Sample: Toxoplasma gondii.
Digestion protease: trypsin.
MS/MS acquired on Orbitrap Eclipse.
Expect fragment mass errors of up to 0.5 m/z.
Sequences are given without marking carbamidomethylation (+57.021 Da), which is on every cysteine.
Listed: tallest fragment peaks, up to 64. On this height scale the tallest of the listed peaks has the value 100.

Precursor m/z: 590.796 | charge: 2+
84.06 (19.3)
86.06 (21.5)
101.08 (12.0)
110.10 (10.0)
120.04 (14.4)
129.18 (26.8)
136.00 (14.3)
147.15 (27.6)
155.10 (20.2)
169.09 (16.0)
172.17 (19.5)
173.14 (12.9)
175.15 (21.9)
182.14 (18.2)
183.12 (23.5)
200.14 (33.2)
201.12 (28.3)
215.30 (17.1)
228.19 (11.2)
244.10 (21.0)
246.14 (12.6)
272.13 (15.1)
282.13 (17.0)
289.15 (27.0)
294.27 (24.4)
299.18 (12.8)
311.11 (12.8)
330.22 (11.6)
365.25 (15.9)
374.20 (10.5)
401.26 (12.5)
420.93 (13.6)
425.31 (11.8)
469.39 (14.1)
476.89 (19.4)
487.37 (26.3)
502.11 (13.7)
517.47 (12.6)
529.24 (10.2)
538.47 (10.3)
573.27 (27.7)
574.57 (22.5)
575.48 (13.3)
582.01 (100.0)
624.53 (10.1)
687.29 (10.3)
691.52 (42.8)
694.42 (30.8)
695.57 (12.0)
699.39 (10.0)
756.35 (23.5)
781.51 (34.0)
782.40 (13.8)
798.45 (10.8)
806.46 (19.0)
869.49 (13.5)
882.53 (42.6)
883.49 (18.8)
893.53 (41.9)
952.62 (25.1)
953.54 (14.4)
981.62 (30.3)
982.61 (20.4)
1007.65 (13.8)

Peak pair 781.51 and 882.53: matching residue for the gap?
Here the gap is 101.02, a match for threonine (T) with its residue mass of 101.05.

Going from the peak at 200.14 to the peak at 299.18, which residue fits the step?
The spacing comes out at 99.04. That corresponds to valine (V), residue mass 99.07.

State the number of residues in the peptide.
It has 11 residues.

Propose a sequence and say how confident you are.
QAVTSAEEAFK
Reliability: firm

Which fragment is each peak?
101.08 a1, 120.04 F immonium, 129.18 y1-H2O, 147.15 y1, 172.17 a2, 182.14 b2-H2O, 183.12 b2-NH3, 200.14 b2, 294.27 y2, 299.18 b3, 365.25 y3, 469.39 b5-H2O, 487.37 b5, 582.01 p-H2O++, 694.42 y6, 695.57 y6 isotope, 781.51 y7, 782.40 y7 isotope, 798.45 b8-H2O, 869.49 b9-H2O, 882.53 y8, 883.49 y8 isotope, 981.62 y9, 982.61 y9 isotope

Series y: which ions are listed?
y1, y2, y3, y6, y7, y8 and y9.

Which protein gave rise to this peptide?
Transmembrane protein (TGME49_304490, A0A125YVA8), residues 142 to 152.

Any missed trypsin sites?
None were missed.